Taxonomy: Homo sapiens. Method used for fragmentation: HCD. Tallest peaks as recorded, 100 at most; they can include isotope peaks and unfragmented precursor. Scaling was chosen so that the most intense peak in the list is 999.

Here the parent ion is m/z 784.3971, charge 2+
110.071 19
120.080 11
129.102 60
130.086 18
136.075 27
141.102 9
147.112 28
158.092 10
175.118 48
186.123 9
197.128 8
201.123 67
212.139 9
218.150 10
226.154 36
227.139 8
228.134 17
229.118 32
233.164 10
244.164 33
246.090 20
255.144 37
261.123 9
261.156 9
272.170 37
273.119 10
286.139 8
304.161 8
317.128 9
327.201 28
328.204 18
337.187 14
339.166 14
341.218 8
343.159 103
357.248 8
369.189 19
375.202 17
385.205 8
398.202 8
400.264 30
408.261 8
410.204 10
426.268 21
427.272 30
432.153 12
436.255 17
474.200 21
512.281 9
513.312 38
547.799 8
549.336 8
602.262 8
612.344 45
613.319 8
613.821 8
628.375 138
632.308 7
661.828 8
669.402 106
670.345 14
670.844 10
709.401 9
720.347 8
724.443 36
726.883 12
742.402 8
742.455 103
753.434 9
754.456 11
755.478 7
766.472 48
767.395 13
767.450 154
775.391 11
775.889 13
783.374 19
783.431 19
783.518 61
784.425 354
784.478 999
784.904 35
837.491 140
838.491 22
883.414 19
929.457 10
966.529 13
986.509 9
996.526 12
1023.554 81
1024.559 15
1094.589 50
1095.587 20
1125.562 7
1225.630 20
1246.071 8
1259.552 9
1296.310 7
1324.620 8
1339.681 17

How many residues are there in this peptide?
It contains 14 residues.

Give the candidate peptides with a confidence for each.
DINMAGEPKPDRPK (almost certain)

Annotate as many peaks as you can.
y1-H2O (129.102), y1-NH3 (130.086), y1 (147.112), a2 (201.123), y2-H2O (226.154), y2-NH3 (227.139), b2 (229.118), y2 (244.164), int NMA (317.128), b3 (343.159), int PDR (369.189), y3 (400.264), b4 (474.200), y9²⁺ (512.281), y10²⁺ (547.799), b6 (602.262), y5 (612.344), y11²⁺ (613.319), y11²⁺+i (613.821), y12-NH3²⁺ (661.828), y12²⁺ (670.345), y12²⁺+i (670.844), y13²⁺ (726.883), p-H2O²⁺ (775.391), p-NH3²⁺ (775.889), y7 (837.491), y7+i (838.491), y8 (966.529), y9 (1023.554), y9+i (1024.559), y10 (1094.589), y10+i (1095.587), y11 (1225.630), b12 (1324.620), y12 (1339.681)

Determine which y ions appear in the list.
y1, y2, y3, y5, y7, y8, y9, y10, y11, y12 and y13.

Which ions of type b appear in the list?
b2, b3, b4, b6 and b12.